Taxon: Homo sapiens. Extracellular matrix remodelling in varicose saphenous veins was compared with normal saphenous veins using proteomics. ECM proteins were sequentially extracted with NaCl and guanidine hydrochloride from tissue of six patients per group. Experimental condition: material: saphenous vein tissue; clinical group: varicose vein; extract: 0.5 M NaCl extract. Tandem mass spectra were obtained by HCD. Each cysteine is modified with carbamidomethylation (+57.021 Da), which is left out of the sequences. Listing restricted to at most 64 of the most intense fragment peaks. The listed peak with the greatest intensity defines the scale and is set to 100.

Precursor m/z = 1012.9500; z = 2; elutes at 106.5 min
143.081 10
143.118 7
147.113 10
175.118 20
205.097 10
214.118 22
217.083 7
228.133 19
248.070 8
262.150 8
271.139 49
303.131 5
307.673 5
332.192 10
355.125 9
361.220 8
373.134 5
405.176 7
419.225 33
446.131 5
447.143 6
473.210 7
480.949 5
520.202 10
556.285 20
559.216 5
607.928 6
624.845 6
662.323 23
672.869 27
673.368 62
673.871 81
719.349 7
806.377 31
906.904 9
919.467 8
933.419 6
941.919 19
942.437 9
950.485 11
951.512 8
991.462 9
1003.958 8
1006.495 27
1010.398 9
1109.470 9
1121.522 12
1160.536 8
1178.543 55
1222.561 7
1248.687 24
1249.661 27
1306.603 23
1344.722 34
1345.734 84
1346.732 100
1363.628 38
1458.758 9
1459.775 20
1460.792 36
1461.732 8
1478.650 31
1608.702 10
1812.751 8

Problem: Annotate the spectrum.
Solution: 147.113 y1 +K, 332.192 y3 +GQ, 419.225 y4 +S, 556.285 y5 +H, 719.349 y6 +Y, 806.377 y7 +S, 919.467 y8 +L, 1006.495 y9 +S, 1121.522 y10 +D, 1178.543 y11 +G, 1306.603 y13 +GA, 1363.628 y14 +G, 1478.650 y15 +D, 941.919 y19^2, 143.081 b1 +[Carbamyl]-V, 214.118 b2 +A, 271.139 b3 +G, 1160.536 y11-18, 405.176 int AGFE

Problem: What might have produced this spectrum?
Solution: {"[Carbamyl]-VAGFEDGGAGDSLSYHSGQK": "secure, 99%"}